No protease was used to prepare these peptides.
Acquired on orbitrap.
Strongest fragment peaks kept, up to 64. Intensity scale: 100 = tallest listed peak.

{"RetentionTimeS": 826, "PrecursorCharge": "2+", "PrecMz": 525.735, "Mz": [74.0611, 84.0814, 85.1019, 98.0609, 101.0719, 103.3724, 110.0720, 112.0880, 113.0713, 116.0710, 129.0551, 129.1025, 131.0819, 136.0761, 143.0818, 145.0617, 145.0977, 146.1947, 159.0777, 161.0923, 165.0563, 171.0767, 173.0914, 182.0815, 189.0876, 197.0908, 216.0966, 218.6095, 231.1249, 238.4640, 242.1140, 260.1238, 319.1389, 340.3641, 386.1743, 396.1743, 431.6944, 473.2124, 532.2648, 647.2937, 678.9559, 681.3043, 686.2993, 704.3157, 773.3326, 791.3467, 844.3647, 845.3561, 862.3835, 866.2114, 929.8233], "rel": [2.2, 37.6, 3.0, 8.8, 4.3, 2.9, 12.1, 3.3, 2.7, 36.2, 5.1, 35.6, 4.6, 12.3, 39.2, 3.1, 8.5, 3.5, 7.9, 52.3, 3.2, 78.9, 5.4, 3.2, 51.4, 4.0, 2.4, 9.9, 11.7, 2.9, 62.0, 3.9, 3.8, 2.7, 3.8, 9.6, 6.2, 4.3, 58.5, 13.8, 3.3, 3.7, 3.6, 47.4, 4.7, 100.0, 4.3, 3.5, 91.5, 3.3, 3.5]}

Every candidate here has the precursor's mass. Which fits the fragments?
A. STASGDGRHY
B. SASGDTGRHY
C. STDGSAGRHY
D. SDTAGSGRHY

STASGDGRHY, choice A. In terms of matched b and y ions, the counts are 11 for A, 4 for B, 6 for C and 3 for D.

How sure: 99%
Ions assigned: imm T at 74.0611, imm H at 110.0720, imm R-NH3 at 112.0880, internal-AS-CO at 131.0819, imm Y at 136.0761, internal-SG at 145.0617, internal-TA-CO at 145.0977, internal-AS at 159.0777, a2+ at 161.0923, b2-H2O+ at 171.0767, internal-TA at 173.0914, y1+ at 182.0815, b2+ at 189.0876, internal-ASG at 216.0966, b3-H2O+ at 242.1140, b3+ at 260.1238, y2+ at 319.1389, y7++ at 396.1743, y8++ at 431.6944, y9-H2O++ at 473.2124, y4+ at 532.2648, y5+ at 647.2937, y6-H2O+ at 686.2993, y6+ at 704.3157, y7-H2O+ at 773.3326, y7+ at 791.3467, y8-H2O+ at 844.3647, y8-NH3+ at 845.3561, y8+ at 862.3835